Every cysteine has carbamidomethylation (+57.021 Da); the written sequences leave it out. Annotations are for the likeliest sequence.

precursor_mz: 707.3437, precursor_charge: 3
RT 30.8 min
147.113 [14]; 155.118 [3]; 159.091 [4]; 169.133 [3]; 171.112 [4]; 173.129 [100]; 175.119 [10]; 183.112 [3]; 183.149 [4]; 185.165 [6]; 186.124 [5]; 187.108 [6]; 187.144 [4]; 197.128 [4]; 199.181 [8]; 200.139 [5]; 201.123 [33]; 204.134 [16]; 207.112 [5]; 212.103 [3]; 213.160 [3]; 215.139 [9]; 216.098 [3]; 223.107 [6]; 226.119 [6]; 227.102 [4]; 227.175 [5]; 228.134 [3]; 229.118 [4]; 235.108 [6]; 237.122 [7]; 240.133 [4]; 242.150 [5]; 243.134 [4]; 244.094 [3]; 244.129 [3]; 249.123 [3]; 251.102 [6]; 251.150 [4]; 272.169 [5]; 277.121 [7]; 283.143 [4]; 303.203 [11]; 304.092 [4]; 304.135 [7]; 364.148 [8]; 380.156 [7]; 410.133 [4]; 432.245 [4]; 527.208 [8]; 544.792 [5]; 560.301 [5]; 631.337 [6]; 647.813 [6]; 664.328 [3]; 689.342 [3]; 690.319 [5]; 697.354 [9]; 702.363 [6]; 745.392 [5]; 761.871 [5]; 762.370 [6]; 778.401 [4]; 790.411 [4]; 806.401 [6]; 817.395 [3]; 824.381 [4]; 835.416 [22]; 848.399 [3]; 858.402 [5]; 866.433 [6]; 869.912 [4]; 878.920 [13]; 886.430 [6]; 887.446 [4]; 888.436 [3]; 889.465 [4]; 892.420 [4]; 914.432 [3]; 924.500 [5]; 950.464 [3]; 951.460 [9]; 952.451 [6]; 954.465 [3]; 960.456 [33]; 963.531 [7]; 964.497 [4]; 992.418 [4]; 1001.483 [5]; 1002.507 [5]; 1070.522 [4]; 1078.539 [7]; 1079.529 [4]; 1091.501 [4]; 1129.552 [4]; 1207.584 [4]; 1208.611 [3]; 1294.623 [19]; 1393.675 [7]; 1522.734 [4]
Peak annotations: 147.113 y1; 204.134 y2; 303.203 y3; 432.245 y4; 560.301 y5; 631.337 y6; 778.401 y7; 835.416 y8; 963.531 y9; 1078.539 y10; 1207.584 y11; 1294.623 y12; 647.813 y12^2+; 1393.675 y13; 697.354 y13^2+; 1522.734 y14; 761.871 y14^2+; 878.920 y16^2+; 960.456 y17^2+; 201.123 b2; 186.124 y2-H2O; 187.108 y2-NH3; 869.912 y16-H2O^2+; 951.460 y17-H2O^2+; 1001.483 y18-NH3^2+; 183.112 b2-H2O; 173.129 a2; 207.112 internal SF-CO; 223.107 internal YS-CO; 229.118 internal EV; 235.108 internal SF; 244.129 internal DK; 251.102 internal YS; 364.148 internal SFE; 762.370 y14^2+ 13C
Sequence: TVYSFEVSEDKGFAQEVGK
Est. probability: 99%
Molecular formula: C95H142N22O33
Precursor error: -0.8 ppm
Share of listed intensity explained: 57%
Bonds covered: 16 of 18
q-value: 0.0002
Precursor neutral mass: 2119.009 Da
Residues the ladder does not order: T1-V2, S4-F5

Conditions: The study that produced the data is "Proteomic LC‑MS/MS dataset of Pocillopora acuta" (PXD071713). The specimen is from Pocillopora acuta. Pools of 10 larvae extracted with TFA and neutralised with Tris, reduced (TCEP), alkylated (chloroacetamide), trypsin-digested and C18-desalted. NanoLC on CSH C18 with a 45 min gradient, Q Exactive HF, positive ESI, Top20 DDA. Conditions of this sample: material: whole larvae (pool of 10); time: stage 4 settler. The enzyme used for digestion was trypsin. Precursors were fragmented using HCD; instrument: Q Exactive HF.